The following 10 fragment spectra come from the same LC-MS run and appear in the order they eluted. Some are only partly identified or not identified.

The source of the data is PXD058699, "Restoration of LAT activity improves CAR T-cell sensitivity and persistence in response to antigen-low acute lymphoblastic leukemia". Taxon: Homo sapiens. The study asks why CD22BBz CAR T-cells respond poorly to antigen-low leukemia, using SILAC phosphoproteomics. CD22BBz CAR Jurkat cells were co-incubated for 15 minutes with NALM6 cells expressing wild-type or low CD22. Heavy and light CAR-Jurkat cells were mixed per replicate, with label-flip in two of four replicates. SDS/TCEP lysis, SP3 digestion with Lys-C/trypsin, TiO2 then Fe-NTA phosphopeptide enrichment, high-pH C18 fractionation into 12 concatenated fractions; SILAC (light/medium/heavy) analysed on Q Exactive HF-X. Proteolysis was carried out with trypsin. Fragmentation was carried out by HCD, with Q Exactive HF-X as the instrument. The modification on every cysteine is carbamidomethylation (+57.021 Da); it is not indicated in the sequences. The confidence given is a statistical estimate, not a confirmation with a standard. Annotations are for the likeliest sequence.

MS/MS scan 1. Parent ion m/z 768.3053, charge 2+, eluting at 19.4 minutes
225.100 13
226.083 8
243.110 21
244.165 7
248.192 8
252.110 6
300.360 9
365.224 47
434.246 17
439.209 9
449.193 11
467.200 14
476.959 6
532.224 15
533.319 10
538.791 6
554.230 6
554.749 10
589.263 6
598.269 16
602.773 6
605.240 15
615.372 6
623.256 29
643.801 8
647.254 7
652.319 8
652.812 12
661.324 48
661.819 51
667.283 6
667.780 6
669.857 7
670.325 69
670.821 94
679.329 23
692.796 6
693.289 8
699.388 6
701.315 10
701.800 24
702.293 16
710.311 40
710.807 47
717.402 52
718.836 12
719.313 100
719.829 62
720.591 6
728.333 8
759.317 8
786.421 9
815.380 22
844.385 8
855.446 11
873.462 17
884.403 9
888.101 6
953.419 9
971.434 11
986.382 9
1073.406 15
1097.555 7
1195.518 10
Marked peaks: 225.100: b2-H2O; 226.083: b2-NH3; 243.110: b2; 365.224: y3; 434.246: y4-H3PO4; 439.209: a4; 449.193: b4-H2O; 467.200: b4; 532.224: y4; 533.319: y5-H3PO4; 554.230: b5; 554.749: y10-H3PO4^2; 598.269: y11-H3PO4^2; 623.256: b6-H3PO4; 647.254: y11^2; 717.402: y7-H3PO4; 719.313: p-H3PO4^2; 815.380: y7; 884.403: y8-H3PO4; 971.434: y9-H3PO4; 986.382: b9-H2O; 1073.406: b10-H3PO4; 1195.518: y11-H3PO4
Peptide call: NQSHSS(ph)PSVS(ph)PSR(+6), 0.95
Matched intensity: 39% | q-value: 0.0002 | Order not shown by the fragments: N1-Q2, S3-H4, P7-V9, P11-R13

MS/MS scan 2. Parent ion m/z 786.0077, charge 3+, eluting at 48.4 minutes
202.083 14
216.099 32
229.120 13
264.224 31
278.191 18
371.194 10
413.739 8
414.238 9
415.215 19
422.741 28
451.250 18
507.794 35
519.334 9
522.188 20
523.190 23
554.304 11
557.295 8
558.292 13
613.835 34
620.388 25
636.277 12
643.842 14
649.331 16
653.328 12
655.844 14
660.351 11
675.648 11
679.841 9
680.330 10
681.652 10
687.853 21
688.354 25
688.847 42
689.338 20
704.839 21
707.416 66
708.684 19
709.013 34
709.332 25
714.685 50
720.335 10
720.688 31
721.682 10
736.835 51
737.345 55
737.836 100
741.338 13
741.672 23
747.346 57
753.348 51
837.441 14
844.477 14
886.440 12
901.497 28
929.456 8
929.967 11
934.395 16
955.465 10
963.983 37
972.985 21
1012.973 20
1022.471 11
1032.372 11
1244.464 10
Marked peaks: 216.099: b2; 278.191: y2; 413.739: y7-H2O^2; 414.238: y7-H2O^2 M+1; 422.741: y7^2; 451.250: y8^2; 507.794: y9^2; 519.334: y4; 613.835: y11^2; 620.388: y5; 707.416: y6; 753.348: p-H3PO4^3; 837.441: y15-H3PO4^2; 844.477: y7; 886.440: y15^2; 901.497: y8; 1032.372: b9-H3PO4; 1244.464: b11-H3PO4
Peptide call: TNS(ph)SDSER(+6)S(ph)PDLGHSTQIPR(+6), 0.40 or TNSS(ph)DSER(+6)S(ph)PDLGHSTQIPR(+6), 0.35 or TNS(ph)SDS(ph)ER(+6)SPDLGHSTQIPR(+6), 0.10 or TNSS(ph)DS(ph)ER(+6)SPDLGHSTQIPR(+6), 0.05

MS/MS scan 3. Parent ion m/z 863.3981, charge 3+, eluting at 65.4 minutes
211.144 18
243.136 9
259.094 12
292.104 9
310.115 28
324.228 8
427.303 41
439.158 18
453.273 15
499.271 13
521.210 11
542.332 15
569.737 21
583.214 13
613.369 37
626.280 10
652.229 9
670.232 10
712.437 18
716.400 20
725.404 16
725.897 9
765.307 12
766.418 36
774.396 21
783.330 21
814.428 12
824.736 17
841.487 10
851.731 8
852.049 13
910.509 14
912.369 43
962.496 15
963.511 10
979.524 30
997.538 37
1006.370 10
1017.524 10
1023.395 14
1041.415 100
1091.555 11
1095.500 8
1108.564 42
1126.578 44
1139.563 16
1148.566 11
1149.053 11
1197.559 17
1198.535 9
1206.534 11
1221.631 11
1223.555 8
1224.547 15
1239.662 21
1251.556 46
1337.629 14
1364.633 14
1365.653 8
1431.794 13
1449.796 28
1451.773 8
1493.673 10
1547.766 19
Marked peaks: 211.144: int. PL; 243.136: int. LE; 259.094: int. EE; 292.104: b6^2; 310.115: b3; 324.228: int. PLI; 427.303: y3; 439.158: b4; 453.273: int. EPLI; 499.271: y9-H3PO4^2; 521.210: b10^2; 542.332: y4; 569.737: b11^2; 583.214: b6; 613.369: y5; 626.280: b12^2; 652.229: b7-H2O; 670.232: b7; 712.437: y6; 725.404: y13-H3PO4^2; 765.307: b8-H2O; 774.396: y13^2; 783.330: b8; 841.487: y7; 910.509: y8-H3PO4; 912.369: b9; 997.538: y9-H3PO4; 1023.395: b10-H2O; 1041.415: b10; 1095.500: y9; 1126.578: y10-H3PO4; 1148.566: y21-H3PO4^2; 1197.559: y21^2; 1206.534: y10-H2O; 1223.555: a12; 1224.547: y10; 1239.662: y11-H3PO4; 1251.556: b12; 1337.629: y11; 1364.633: b13; 1449.796: y13-H3PO4; 1493.673: b14; 1547.766: y13
Peptide call: GHDEGSSLEEPLIESS(ph)EVADNR(+6)K(+4), 0.98
Matched intensity: 73% | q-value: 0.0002 | Order not shown by the fragments: G1-H2, G5-S6, S15-S16, N21-K23

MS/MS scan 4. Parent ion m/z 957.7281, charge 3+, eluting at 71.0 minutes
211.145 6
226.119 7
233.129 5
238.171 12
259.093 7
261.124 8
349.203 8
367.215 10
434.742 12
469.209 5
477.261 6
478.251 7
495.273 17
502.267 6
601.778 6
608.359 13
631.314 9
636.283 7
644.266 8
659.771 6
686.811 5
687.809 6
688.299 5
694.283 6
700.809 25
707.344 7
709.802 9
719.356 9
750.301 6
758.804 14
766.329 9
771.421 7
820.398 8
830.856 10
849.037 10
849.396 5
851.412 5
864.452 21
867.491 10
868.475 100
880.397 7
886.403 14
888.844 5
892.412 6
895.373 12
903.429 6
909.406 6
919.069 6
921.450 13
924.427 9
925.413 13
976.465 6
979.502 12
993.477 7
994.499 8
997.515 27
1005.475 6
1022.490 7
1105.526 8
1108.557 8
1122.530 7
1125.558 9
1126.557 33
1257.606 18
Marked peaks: 211.145: b2; 226.119: int. PQ; 233.129: int. PY-CO; 238.171: y2; 259.093: int. EE; 261.124: int. PY; 349.203: y3-H2O; 367.215: y3; 434.742: y7^2; 469.209: int. PQQD; 477.261: y4-H2O; 478.251: y4-NH3; 495.273: y4; 502.267: int. PYLQ; 608.359: y5; 631.314: int. PYLQE; 659.771: b11^2; 694.283: b12-H3PO4^2; 719.356: b6; 758.804: b13-H3PO4^2; 771.421: y6; 820.398: b7; 868.475: y7; 888.844: b15-H3PO4^2; 903.429: b8-H2O; 921.450: b8; 979.502: y8-H2O; 994.499: a9; 997.515: y8; 1005.475: b9-NH3; 1022.490: b9; 1105.526: b10-H3PO4; 1108.557: y9-H2O; 1126.557: y9; 1257.606: y10
Peptide call: LPQQDHTTTT(ph)DS(ph)EMEEPYLQESK(+4), 0.75 or LPQQDHTTT(ph)TDS(ph)EMEEPYLQESK(+4), 0.15

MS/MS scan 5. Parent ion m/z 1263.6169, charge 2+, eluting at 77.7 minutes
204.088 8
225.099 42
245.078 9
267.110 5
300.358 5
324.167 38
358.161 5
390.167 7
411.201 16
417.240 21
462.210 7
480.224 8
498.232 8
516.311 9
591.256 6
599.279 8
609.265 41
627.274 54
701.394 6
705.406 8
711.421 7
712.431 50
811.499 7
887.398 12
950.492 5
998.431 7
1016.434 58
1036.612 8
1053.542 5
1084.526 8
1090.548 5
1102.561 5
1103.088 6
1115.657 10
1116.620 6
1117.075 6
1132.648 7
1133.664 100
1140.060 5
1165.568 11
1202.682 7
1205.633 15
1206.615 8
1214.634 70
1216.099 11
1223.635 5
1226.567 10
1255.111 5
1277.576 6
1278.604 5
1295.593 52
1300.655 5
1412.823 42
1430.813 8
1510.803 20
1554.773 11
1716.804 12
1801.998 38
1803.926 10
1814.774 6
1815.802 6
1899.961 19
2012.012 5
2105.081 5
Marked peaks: 225.099: b2; 267.110: int. HE; 324.167: b3; 390.167: int. EPY; 411.201: b4; 417.240: y3; 480.224: b5-H2O; 498.232: b5; 516.311: y4; 599.279: a6; 609.265: b6-H2O; 627.274: b6; 712.431: y6; 811.499: y7; 887.398: b8; 950.492: y16^2; 998.431: b9-H2O; 1016.434: b9; 1036.612: y9; 1115.657: y10-H2O; 1133.664: y10; 1202.682: y11-H3PO4; 1214.634: p-H3PO4^2; 1226.567: b11; 1255.111: p-NH3^2; 1295.593: b12-H3PO4; 1300.655: y11; 1412.823: y13-H3PO4; 1510.803: y13; 1801.998: y16-H3PO4; 1899.961: y16; 2012.012: b19-H3PO4; 2105.081: y19-H3PO4
Peptide call: SHVSSEPYEPIS(ph)PPQVPVVHEK(+4), 0.99
Matched intensity: 78% | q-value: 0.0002 | Order not shown by the fragments: S1-H2, P7-Y8, P10-I11, P14-Q15, P17-V18, H20-K22

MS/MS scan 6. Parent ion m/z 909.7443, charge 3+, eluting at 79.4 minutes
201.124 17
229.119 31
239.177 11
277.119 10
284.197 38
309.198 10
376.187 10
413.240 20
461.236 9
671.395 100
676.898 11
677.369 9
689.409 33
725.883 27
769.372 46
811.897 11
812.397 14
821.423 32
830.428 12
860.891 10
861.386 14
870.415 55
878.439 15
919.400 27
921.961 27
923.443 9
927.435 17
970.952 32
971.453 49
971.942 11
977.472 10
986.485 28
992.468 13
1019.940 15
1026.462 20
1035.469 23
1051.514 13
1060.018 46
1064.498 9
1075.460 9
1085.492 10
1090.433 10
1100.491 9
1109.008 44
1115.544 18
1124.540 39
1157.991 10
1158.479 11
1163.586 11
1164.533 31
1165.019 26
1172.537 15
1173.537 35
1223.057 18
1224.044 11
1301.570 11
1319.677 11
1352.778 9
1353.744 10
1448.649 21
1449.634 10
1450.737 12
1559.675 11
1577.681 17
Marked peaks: 201.124: int. VE-CO; 229.119: int. VE; 277.119: int. EF; 284.197: b3; 309.198: y2; 376.187: y6-H2O^2; 413.240: b4; 671.395: y6-H3PO4; 769.372: y6; 870.415: y15-H3PO4^2; 919.400: y15^2; 927.435: y16-H3PO4^2; 970.952: y17-H3PO4^2; 971.453: y17-H3PO4^2 M+1; 992.468: y9-H3PO4; 1019.940: y17^2; 1035.469: y18-H3PO4^2; 1075.460: y18-H2O^2; 1109.008: y19-H3PO4^2; 1157.991: y19^2; 1173.537: y20-H3PO4^2; 1223.057: y21-H3PO4^2
Peptide call: ALVEFESNPEETR(+6)EPGS(ph)PPS(ph)VQR(+6), 0.90
Matched intensity: 48% | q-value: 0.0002 | Order not shown by the fragments: A1-V3, F5-E6, S7-N8, P9-S17, P18-V21, Q22-R23

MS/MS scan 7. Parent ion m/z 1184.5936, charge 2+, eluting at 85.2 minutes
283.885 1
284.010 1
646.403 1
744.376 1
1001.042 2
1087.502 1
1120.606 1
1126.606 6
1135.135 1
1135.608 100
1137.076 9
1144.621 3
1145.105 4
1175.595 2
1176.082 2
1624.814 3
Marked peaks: 646.403: b6-H3PO4; 744.376: b6; 1001.042: y19^2; 1135.608: p-H3PO4^2; 1175.595: p-H2O^2; 1176.082: p-NH3^2; 1624.814: y16
Peptide call: S(ph)ISLTR(+6)PGSSSLSSGPNSILCR(+6), 0.30 or SIS(ph)LTR(+6)PGSSSLSSGPNSILCR(+6), 0.25

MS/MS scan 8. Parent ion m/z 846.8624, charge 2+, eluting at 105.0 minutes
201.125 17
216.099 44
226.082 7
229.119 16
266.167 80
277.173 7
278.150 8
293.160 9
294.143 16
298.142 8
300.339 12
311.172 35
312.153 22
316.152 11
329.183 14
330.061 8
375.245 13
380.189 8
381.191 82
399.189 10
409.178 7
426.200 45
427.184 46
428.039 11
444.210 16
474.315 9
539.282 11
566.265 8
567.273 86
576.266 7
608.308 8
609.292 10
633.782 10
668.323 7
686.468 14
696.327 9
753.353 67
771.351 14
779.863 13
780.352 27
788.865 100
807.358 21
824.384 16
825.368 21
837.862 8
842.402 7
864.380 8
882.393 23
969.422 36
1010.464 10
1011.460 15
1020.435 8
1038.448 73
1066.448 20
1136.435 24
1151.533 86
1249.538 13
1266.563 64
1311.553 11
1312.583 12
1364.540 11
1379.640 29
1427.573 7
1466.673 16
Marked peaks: 201.125: int. SL; 216.099: b2; 229.119: int. LD; 266.167: y2; 298.142: int. SLD-H2O; 311.172: b3-H2O; 312.153: b3-NH3; 316.152: int. SLD; 329.183: b3; 381.191: y3; 426.200: b4-H2O; 427.184: b4-NH3; 444.210: b4; 539.282: b5-H2O; 567.273: y4; 576.266: y9-H3PO4^2; 633.782: y10-H3PO4^2; 753.353: y5; 837.862: p-H2O^2; 842.402: b8-H3PO4; 864.380: y6-H2O; 882.393: y6; 969.422: y7; 1038.448: y8-H3PO4; 1136.435: y8; 1151.533: y9-H3PO4; 1266.563: y10-H3PO4; 1364.540: y10; 1379.640: y11-H3PO4; 1427.573: b11; 1466.673: y12-H3PO4
Peptide call: QSLDLS(ph)SEWWDDK(+4), 0.95
Matched intensity: 68% | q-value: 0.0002 | Order not shown by the fragments: Q1-S2, D12-K13

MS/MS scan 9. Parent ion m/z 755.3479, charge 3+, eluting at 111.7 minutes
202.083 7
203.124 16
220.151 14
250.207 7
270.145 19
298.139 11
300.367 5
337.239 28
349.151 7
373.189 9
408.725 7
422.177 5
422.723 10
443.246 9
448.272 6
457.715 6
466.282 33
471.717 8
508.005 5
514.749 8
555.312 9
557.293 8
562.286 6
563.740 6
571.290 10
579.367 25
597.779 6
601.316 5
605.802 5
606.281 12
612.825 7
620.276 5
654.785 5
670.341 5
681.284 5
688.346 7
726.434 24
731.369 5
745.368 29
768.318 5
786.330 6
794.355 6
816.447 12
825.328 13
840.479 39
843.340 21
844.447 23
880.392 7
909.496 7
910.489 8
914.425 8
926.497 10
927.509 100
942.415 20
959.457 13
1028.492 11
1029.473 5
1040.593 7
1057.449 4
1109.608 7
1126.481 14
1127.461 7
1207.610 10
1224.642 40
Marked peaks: 202.083: int. SN; 203.124: b2-NH3; 220.151: b2; 250.207: y2; 337.239: y3; 349.151: int. SNF; 373.189: b9-H3PO4^2; 422.177: b9^2; 422.723: b10-H3PO4^2; 443.246: b5-H3PO4; 448.272: y4-H2O; 466.282: y4; 471.717: b10^2; 555.312: y10-H3PO4^2; 563.740: b12-H3PO4^2; 579.367: y5; 601.316: b7-H3PO4; 612.825: y11-H3PO4^2; 620.276: b13-H3PO4^2; 681.284: b7-H2O; 688.346: b8-H3PO4; 726.434: y6; 745.368: b9-H3PO4; 768.318: b8-H2O; 786.330: b8; 794.355: b16-H3PO4^2; 825.328: b9-H2O; 840.479: y7; 843.340: b9; 844.447: b10-H3PO4; 909.496: y8-H2O; 910.489: y8-NH3; 914.425: a10; 927.509: y8; 942.415: b10; 959.457: b11-H3PO4; 1040.593: y9; 1057.449: b11; 1109.608: y10-H3PO4; 1224.642: y11-H3PO4
Peptide call: GR(+6)PGS(ph)GTSGVDS(ph)LSNFIESVK(+4), 0.95
Matched intensity: 75% | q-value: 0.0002 | Order not shown by the fragments: G1-R2, P3-S8, V20-K21

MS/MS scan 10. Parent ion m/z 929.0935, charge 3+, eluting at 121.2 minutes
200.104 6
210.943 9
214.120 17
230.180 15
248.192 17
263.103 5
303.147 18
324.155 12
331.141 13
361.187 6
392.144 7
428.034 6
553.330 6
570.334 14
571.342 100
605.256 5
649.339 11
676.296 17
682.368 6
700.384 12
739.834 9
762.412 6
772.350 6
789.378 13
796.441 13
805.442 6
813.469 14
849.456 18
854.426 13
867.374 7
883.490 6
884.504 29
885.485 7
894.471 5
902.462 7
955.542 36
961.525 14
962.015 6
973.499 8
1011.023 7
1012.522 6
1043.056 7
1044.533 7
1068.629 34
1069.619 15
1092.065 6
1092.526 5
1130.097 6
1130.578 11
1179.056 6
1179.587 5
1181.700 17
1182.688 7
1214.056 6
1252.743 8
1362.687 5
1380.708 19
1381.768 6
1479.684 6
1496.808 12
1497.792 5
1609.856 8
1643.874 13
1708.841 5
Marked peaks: 331.141: b3-H3PO4; 649.339: y5; 739.834: y12^2; 762.412: y6; 805.442: y14-H3PO4^2; 849.456: y7; 854.426: y14^2; 867.374: b8-H3PO4; 902.462: y15-NH3^2; 961.525: y17-H3PO4^2; 1012.522: y8; 1043.056: y18-H3PO4^2; 1092.065: y18^2; 1130.097: y20-H3PO4^2; 1179.056: y20^2; 1380.708: y12-H3PO4; 1609.856: y14-H3PO4
Peptide call: NS(ph)FSSYAQLPK(+4)PTS(ph)TYSLSSFFR(+6), 0.35 or NS(ph)FSSYAQLPK(+4)PT(ph)STYSLSSFFR(+6), 0.20 or NS(ph)FSSYAQLPK(+4)PTST(ph)YSLSSFFR(+6), 0.15 or NSFSS(ph)YAQLPK(+4)PTS(ph)TYSLSSFFR(+6), 0.05